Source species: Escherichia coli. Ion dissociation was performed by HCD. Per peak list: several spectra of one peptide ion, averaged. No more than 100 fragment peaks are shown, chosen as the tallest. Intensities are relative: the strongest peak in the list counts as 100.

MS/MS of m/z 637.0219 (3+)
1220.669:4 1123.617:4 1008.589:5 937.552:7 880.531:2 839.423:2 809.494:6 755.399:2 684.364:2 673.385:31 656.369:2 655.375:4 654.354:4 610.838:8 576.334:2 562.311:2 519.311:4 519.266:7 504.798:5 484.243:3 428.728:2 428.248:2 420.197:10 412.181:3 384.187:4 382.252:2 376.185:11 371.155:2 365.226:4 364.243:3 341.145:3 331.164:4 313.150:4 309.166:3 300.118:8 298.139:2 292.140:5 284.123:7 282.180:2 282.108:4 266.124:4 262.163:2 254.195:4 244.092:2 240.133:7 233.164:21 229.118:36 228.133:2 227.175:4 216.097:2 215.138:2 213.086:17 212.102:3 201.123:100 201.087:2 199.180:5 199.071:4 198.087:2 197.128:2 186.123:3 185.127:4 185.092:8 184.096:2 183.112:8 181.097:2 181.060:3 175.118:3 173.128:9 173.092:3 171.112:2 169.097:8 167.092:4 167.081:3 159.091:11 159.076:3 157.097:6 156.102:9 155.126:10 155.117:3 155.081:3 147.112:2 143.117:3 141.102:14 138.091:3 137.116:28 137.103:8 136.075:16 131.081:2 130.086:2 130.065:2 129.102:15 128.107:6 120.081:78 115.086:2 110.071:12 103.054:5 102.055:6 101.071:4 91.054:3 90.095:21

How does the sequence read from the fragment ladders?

The 3+ precursor at m/z 637.0219 corresponds to a neutral mass of 1908.044 Da.

Reading from the C-terminal end, the y series starts at water plus a proton (19.018):
y1 155.126: +136.108 = K(+8.01)
y2 254.195: +99.069 = V
y3 382.252: +128.057 = Q
y4 519.311: +137.059 = H
y5 576.334: +57.023 = G
y6 673.385: +97.051 = P
y7 809.494: +136.109 = K(+8.01)
y8 880.531: +71.037 = A
y9 937.552: +57.021 = G
y10 1008.589: +71.037 = A
y11 1123.617: +115.028 = D
y12 1220.669: +97.052 = P
Delta (MH+ - last y): 688.38 = a gap that this step does not resolve

b fragments, read from the N-terminus, starting with one proton (1.007):
b2 229.118: +228.111 = a gap, perhaps D + L/I, or E + V, or M + P
b3 376.185: +147.067 = F

b 376.185 plus y 1220.669 differs from the neutral mass plus two protons by 313.20 = a gap that this step does not resolve

These steps get as far as <gap 228.111>F<gap 313.20>PDAGAK(+8.01)PGHQVK(+8.01), leaving the gaps open.

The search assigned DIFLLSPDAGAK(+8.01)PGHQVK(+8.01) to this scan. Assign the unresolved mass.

DI accounts for the 228.111 gap (calc. 228.111).
LLS accounts for the 313.20 gap (calc. 313.200).
Calculated mass 1908.044 Da; observed 1908.044 Da.

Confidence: 99%
What each peak is: 101.071 immonium Q, 110.071 immonium H, 120.081 immonium F, 137.116 y1-H2O, 155.081 PG internal, 155.126 y1, 157.097 SP-CO internal, 167.081 SP-H2O internal, 185.092 SP internal, 199.180 LL-CO internal, 201.123 a2, 213.086 PD internal, 227.175 LL internal, 228.133 QV internal, 229.118 b2, 244.092 DAG internal, 254.195 y2, 266.124 HQ internal, 282.108 SPD-H2O internal, 284.123 PDA internal, 292.140 PGH internal, 300.118 SPD internal, 341.145 PDAG internal, 364.243 y3-H2O, 365.226 y3-NH3, 371.155 SPDA internal, 376.185 b3, 382.252 y3, 412.181 PDAGA internal, 420.197 PGHQ internal, 428.248 K(+8.01)PGH internal, 504.798 y10++, 519.266 PGHQV internal, 519.311 y4, 562.311 y11++, 576.334 y5, 610.838 y12++, 654.354 y13++, 673.385 y6, 755.399 b15-H2O++, 809.494 y7, 880.531 y8, 937.552 y9, 1008.589 y10, 1123.617 y11, 1220.669 y12